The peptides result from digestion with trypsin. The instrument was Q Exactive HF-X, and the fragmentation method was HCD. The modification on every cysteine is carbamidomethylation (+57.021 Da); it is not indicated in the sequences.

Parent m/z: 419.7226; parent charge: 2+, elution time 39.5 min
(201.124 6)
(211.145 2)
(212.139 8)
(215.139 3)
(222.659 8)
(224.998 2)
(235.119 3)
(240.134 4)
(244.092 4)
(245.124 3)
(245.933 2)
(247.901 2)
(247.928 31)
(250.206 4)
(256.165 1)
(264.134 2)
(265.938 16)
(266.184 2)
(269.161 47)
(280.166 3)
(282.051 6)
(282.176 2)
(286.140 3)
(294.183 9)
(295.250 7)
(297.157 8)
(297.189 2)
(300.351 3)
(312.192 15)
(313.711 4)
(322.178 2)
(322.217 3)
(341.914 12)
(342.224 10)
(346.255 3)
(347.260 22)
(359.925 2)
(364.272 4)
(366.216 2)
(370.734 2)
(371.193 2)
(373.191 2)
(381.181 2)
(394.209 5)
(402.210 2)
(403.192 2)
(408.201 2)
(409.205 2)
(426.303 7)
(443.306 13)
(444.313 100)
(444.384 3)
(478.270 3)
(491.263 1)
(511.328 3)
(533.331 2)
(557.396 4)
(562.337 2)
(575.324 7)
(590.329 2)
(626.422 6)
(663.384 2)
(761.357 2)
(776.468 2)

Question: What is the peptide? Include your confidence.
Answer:
  GGS(+79.97)LPPVK(+4.03) | 99%

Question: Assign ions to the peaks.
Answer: 444.313 y4; 347.260 y3; 342.224 y7-H3PO4^2+; 294.183 int PPV; 297.157 b4-H3PO4; 222.659 y4^2+; 426.303 y4-H2O; 626.422 y6-H3PO4; 282.051 b3; 394.209 b5-H3PO4; 313.711 y6-H3PO4^2+; 557.396 y5; 250.206 y2; 370.734 precursor-H3PO4^2+; 590.329 b7-H3PO4; 211.145 int LP; 491.263 b6-H3PO4